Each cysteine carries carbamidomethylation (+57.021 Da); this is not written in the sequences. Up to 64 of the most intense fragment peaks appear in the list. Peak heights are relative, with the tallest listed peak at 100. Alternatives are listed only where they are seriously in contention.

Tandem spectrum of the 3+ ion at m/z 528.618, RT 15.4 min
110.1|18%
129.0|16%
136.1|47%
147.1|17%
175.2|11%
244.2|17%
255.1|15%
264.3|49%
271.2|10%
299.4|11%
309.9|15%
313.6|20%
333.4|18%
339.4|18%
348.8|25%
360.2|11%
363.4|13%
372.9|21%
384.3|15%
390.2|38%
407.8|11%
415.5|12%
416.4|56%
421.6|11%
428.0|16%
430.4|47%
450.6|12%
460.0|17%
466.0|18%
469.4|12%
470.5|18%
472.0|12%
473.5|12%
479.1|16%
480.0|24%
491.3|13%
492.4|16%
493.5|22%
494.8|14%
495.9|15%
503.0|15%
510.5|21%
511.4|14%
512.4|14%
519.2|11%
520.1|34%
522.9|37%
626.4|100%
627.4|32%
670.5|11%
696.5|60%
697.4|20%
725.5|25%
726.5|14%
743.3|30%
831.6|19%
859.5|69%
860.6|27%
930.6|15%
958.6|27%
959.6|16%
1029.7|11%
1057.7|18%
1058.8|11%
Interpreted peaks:
175.2  y1 +R
390.2  y3 +SQ
264.3  y4^2 +H
626.4  y5 +V
725.5  y6 +V
363.4  y6^2
384.3  b3 +VQR
696.5  b6 +PTN
348.8  b6^2
859.5  b7 +Y
430.4  b7^2
958.6  b8 +V
480.0  b8^2
1057.7  b9 +V
522.9  prec-H2O^3
110.1  H immonium
136.1  Y immonium
627.4  y5 iso1
697.4  b6 iso1
726.5  y6 iso1
860.6  b7 iso1
959.6  b8 iso1
1058.8  b9 iso1
Best match: VQRPTNYVVHSQR
Est. probability: 99%
Formula: C68H110N24O20
Explained intensity: 52%
Protein's organism: Toxoplasma gondii
Order not fixed by the main ion series: V1-R3, P4-N6, S11-Q12

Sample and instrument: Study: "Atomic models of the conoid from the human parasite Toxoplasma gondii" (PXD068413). The biological source of the sample is Toxoplasma gondii. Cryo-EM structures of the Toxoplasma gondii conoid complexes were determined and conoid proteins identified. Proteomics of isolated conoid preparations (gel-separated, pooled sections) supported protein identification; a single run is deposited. Proteins were subjected to digestion with trypsin. Mass spectrometer used: Orbitrap Eclipse. Fragment m/z values are accurate only to about 0.5.